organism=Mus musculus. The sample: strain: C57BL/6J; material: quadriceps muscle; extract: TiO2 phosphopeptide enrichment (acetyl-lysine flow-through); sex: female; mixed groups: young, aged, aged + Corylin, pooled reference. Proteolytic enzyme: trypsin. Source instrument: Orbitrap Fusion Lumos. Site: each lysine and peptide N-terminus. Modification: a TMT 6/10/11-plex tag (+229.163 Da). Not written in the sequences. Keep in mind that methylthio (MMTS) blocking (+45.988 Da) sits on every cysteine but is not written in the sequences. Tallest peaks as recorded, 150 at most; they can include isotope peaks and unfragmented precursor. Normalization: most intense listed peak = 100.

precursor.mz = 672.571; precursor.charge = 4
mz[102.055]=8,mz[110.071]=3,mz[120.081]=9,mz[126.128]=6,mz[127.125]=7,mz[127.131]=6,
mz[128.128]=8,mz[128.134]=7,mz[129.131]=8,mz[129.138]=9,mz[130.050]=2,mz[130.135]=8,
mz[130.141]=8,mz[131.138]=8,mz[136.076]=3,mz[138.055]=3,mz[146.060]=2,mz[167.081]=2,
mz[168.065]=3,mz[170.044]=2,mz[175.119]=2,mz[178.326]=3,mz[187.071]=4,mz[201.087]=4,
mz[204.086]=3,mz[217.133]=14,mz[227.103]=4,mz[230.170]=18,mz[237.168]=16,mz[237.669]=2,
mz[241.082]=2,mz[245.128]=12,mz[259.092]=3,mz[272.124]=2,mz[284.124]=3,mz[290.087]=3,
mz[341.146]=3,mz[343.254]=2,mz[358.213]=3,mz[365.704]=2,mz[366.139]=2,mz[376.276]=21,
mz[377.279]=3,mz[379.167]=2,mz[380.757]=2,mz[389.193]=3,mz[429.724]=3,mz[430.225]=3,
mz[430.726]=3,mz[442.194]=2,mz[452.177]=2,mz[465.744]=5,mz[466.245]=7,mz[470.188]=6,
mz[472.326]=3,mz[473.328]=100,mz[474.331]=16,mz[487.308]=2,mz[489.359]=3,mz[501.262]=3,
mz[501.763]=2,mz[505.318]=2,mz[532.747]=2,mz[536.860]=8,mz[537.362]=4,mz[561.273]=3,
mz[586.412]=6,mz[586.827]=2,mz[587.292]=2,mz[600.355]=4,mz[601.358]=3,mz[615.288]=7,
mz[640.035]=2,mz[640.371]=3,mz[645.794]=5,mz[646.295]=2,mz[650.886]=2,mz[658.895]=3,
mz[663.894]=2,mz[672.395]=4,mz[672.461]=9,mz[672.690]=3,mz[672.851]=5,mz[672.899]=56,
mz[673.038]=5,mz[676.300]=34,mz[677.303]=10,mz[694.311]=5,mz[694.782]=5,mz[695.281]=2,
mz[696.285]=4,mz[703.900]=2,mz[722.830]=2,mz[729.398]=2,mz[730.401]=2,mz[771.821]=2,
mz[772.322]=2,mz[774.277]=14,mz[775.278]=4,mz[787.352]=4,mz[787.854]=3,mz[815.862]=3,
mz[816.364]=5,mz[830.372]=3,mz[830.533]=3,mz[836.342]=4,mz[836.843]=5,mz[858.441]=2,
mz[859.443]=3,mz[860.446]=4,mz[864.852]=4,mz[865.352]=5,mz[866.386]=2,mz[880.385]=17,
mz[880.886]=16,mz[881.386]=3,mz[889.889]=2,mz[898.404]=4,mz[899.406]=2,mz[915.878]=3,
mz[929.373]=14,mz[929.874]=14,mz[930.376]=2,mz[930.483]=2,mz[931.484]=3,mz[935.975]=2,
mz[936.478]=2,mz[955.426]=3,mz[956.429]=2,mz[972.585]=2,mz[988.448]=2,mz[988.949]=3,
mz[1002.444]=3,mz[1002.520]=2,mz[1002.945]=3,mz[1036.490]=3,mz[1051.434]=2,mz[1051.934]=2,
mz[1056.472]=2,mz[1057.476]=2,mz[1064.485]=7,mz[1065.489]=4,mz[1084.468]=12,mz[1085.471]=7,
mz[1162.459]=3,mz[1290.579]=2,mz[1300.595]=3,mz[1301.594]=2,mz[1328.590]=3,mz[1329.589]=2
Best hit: CLS[Phospho]DPGPHPEPGEGEPFIPK
Estimated confidence: firm
Protein match: Sodium/hydrogen exchanger 1 (Slc9a1, Q61165)
Location: 799-818
Organism: Mus musculus
Neutral mass: 2686.255 Da
Marked peaks:
  376.276 y1
  473.328 y2
  237.168 y2 2+
  586.412 y3
  830.533 y5
  379.167 b1
  774.277 b4
  1162.459 b8
  694.782 b10 2+
  771.821 b12 2+
  836.342 b13 2+
  864.852 b14 2+
  929.373 b15 2+
  1051.434 b17 2+
  561.273 b3-H3PO4
  676.300 b4-H3PO4
  830.372 b6-H3PO4
  1064.485 b8-H3PO4
  532.747 b8-H3PO4 2+
  1290.579 b10-H3PO4
  645.794 b10-H3PO4 2+
  722.830 b12-H3PO4 2+
  787.352 b13-H3PO4 2+
  815.862 b14-H3PO4 2+
  880.385 b15-H3PO4 2+
  1002.444 b17-H3PO4 2+
  187.071 internal GE
  217.133 internal PF-CO
  227.103 internal PE
  245.128 internal PF
  284.124 internal EPG
  341.146 internal PGEG
  358.213 internal PFI
  389.193 internal PGPH
  470.188 internal PGEGE
  615.288 internal PGPHPE
  102.055 imm. E
  110.071 imm. H
  120.081 imm. F
  230.170 whole tag
  126.128 tag reporter
  127.125 tag reporter
  127.131 tag reporter
  128.128 tag reporter
  128.134 tag reporter
  129.131 tag reporter
  129.138 tag reporter
  130.135 tag reporter
  130.141 tag reporter
  131.138 tag reporter
  237.669 y2 2+ 13C
  377.279 y1 13C
  474.331 y2 13C
  646.295 b10-H3PO4 2+ 13C
  677.303 b4-H3PO4 13C
  695.281 b10 2+ 13C
  772.322 b12 2+ 13C
  775.278 b4 13C
  787.854 b13-H3PO4 2+ 13C
  816.364 b14-H3PO4 2+ 13C
  836.843 b13 2+ 13C
  865.352 b14 2+ 13C
  880.886 b15-H3PO4 2+ 13C
  881.386 b15-H3PO4 2+ 13C2
  929.874 b15 2+ 13C
  930.376 b15 2+ 13C2
  1002.945 b17-H3PO4 2+ 13C
  1051.934 b17 2+ 13C
  1065.489 b8-H3PO4 13C